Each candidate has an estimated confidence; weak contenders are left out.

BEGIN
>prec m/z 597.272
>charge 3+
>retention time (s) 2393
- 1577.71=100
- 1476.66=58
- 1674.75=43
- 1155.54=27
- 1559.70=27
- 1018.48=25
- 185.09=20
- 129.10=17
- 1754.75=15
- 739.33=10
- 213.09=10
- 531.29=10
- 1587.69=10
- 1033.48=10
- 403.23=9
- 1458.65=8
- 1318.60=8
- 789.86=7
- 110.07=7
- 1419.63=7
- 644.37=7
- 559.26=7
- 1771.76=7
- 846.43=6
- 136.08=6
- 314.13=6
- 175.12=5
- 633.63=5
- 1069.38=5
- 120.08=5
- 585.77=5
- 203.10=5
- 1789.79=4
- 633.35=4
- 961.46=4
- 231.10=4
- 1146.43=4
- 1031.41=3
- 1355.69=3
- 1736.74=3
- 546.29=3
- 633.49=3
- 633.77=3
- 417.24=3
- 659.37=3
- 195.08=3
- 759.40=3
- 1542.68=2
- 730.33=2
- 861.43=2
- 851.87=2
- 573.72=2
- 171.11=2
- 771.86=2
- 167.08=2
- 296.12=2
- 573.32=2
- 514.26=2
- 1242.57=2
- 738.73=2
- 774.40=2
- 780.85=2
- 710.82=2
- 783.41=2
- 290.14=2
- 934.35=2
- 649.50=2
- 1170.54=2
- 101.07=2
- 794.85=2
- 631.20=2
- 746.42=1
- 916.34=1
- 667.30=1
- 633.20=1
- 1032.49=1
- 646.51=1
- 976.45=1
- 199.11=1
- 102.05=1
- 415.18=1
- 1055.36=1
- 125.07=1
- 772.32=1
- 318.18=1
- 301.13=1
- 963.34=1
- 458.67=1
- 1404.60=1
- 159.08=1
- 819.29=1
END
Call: DPTGTYHGDSDLQLDR
Probability: 0.99
Formula: C74H112N22O30; Intensity explained: 68%; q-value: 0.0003; Source protein: Tubulin beta-5 chain (TUBB5, Q2KJD0); Neutral mass: 1788.794 Da
Fragment matches:
y(1) +R: 175.12
y(2) +D: 290.14
y(3) +L: 403.23
y(4) +Q: 531.29
y(5) +L: 644.37
y(6) +D: 759.40
y(7) +S: 846.43
y(8) +D: 961.46
y(9) +G: 1018.48
y(10) +H: 1155.54
y(11) +Y: 1318.60
y(13) +GT: 1476.66
y(14) +T: 1577.71
y(15) +P: 1674.75
b(2) +DP: 213.09
b(3) +T: 314.13
b(7): 772.32
b(8)^2+ +G: 415.18
b(10) +DS: 1031.41
b(11) +D: 1146.43
b(11)^2+: 573.72
y(4)-17: 514.26
y(13)-18: 1458.65
y(14)-18: 1559.70
y(14)-17^2+: 780.85
b(2)-18: 195.08
b(3)-18: 296.12
a(2): 185.09
parent: 1789.79
int(TG): 159.08
int(PT-28): 171.11
int(PT): 199.11
int(YH): 301.13
imm. Q: 101.07
imm. H: 110.07
imm. Y: 136.08

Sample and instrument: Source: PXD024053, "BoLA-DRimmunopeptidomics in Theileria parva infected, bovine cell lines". Sample organism: Bos taurus. The peptides under study were measured in the absence of a protease digestion step.